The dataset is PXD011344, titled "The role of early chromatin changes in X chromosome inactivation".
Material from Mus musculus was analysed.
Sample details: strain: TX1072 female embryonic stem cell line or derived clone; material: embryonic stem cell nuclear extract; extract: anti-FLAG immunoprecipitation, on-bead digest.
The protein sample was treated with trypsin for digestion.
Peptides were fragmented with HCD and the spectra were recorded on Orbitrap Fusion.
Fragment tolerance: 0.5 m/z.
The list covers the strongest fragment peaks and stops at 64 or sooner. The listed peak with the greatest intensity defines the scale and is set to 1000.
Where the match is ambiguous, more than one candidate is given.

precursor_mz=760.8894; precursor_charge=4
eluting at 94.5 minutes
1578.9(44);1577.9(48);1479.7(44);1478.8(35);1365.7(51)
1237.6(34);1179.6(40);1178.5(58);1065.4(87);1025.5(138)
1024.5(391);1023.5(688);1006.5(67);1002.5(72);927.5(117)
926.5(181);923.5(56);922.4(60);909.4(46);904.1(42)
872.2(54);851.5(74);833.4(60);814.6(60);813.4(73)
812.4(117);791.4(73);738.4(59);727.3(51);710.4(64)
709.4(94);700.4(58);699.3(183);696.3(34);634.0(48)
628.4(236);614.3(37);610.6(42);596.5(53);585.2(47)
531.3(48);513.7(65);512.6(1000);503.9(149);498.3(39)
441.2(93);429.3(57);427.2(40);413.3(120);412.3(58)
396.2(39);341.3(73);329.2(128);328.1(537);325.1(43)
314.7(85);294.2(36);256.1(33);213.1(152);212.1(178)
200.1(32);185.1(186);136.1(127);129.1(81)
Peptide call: IVQATTLLTMDKYVPDDIPNINSTCFK (almost certain, 99%)
PTMs: none
Molecular formula: C135H218N32O43S2
Precursor mass error: -0.4 ppm
Share of listed intensity explained: 52%
Protein match: Afadin (Afdn, Q9QZQ1)
Precursor neutral mass: 3039.528 Da
Stretches of unproven order: I1-Q3, L7-Y13, P15-I18, T24-C25, F26-K27
Fragment matches: 129.1 = y1-H2O, 136.1 = Y immonium, 185.1 = a2, 294.2 = y2, 341.3 = b3, 412.3 = b4, 498.3 = y4, 512.6 = y9 2+, 585.2 = y5, 596.5 = b6-H2O, 614.3 = b6, 699.3 = y6, 700.4 = y6 13C, 709.4 = b7-H2O, 812.4 = y7, 813.4 = y7 13C, 909.4 = y8-NH3, 926.5 = y8, 1006.5 = y9-NH3, 1023.5 = y9, 1024.5 = y9 13C, 1478.8 = b13, 1577.9 = b14, 1578.9 = b14 13C